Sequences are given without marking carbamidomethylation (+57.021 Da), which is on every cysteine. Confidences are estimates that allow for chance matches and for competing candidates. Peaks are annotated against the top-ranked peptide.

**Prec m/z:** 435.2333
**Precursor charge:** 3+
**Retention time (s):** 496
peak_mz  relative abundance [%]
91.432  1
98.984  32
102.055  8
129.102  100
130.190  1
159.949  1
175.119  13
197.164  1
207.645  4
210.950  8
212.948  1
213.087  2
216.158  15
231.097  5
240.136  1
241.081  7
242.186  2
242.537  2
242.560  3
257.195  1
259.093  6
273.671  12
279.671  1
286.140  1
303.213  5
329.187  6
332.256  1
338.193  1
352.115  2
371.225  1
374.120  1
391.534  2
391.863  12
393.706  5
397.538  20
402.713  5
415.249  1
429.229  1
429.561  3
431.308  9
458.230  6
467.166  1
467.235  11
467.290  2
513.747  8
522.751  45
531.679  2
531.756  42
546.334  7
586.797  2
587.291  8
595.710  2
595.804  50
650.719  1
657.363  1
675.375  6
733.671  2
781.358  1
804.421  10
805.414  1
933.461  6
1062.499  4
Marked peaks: 175.119 y1 | 303.213 y2 | 431.308 y3 | 216.158 y3^2+ | 546.334 y4 | 273.671 y4^2+ | 675.375 y5 | 338.193 y5^2+ | 804.421 y6 | 402.713 y6^2+ | 933.461 y7 | 467.235 y7^2+ | 1062.499 y8 | 531.756 y8^2+ | 595.804 y9^2+ | 397.538 y9^3+ | 242.186 b2 | 371.225 b3 | 207.645 y3-17^2+ | 657.363 y5-18 | 329.187 y5-18^2+ | 393.706 y6-18^2+ | 458.230 y7-18^2+ | 522.751 y8-18^2+ | 586.797 y9-18^2+ | 587.291 y9-17^2+ | 429.229 p-18^3+ | 429.561 p-17^3+ | 231.097 int EE-28 | 241.081 int EE-18 | 257.195 int KK | 259.093 int EE | 374.120 int EED | 102.055 imm(E)
Top hit: LKEEEEDKKR (0.99)
Formula: C54H94N16O21
Monoisotopic mass: 1302.6779 Da
Mass error: +0.1 ppm
Intensity explained: 63%
Bonds covered: 9 of 9
Protein match: Calreticulin (CALR, P27797)
Position in protein: 367-376
Protein's organism: Homo sapiens
Residues the ladder does not order: none

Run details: The origin of the sample is Homo sapiens. Experimental condition: run type: fraction series; material: primary fibroblasts, quiescent; genotype: mixed 1:1: Atg5 knockout and wild type with vector; method: SILAC 13C6 Arg/Lys heavy (wild type) vs light (Atg5-/-), high-pH fractionation, Q Exactive; silac mix: heavy wild type plus vector, light Atg5-/-; fraction: fraction 5. Cleaved with trypsin. Precursor fragmentation: HCD.